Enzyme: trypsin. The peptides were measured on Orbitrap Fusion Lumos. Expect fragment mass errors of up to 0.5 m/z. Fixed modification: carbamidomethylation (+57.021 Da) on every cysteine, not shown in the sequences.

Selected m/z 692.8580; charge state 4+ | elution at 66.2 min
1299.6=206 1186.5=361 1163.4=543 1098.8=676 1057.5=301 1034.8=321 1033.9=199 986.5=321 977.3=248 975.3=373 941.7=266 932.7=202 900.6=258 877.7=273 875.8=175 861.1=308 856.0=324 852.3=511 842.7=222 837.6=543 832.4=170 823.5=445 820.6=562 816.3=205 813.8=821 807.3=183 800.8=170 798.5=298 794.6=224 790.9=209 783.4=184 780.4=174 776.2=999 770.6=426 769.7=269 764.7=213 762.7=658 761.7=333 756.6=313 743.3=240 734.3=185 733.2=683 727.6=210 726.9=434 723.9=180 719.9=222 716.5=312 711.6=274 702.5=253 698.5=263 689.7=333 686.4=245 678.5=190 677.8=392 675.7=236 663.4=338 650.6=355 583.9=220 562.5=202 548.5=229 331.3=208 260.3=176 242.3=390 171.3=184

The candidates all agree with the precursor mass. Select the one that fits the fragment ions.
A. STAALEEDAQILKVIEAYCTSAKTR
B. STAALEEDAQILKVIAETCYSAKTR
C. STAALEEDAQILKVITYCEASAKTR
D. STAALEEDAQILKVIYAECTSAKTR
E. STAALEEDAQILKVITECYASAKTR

Answer: A
Compare the matched b and y ions: 21 for A, 18 for B, 18 for C, 18 for D and 18 for E.

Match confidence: 99%
Fragment annotation: y5 = 562.5, y6 = 663.4, y7 = 823.5, y8 = 986.5, y9 = 1057.5, y10 = 1186.5, y11 = 1299.6, y11++ = 650.6, y14++ = 820.6, y18++ = 1033.9, y19++ = 1098.8, y19+++ = 733.2, y20++ = 1163.4, y21+++ = 813.8, y22+++ = 837.6, y23+++ = 861.1, b3 = 260.3, b4 = 331.3, b7 = 702.5, b2-H2O = 171.3